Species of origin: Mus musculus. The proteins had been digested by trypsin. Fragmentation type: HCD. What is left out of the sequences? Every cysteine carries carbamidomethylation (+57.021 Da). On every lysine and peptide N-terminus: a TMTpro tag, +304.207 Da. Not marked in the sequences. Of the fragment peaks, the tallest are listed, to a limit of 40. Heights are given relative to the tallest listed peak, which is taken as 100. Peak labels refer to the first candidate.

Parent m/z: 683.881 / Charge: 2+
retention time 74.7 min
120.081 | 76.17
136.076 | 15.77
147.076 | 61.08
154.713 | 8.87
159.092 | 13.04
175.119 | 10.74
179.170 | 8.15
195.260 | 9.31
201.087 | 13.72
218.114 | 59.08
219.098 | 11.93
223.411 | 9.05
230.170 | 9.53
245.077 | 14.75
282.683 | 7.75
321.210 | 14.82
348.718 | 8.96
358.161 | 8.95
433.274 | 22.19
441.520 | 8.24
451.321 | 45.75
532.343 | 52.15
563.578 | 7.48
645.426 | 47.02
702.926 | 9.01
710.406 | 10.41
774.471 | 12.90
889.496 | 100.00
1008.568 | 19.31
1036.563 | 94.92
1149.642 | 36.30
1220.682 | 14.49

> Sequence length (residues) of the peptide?
The peptide is 9 residues long.

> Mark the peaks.
b5 at 889.496; b6 at 1036.563; imm(F) at 120.081; y1 at 147.076; y2 at 218.114; b2 at 532.343; b3 at 645.426; b7 at 1149.642; b1 at 433.274; a6 at 1008.568; int. ED at 245.077; b8 at 1220.682; y2-NH3 at 201.087; b4 at 774.471; int. IED at 358.161

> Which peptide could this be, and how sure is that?
- QVIEDFIAQ (confidence 0.99)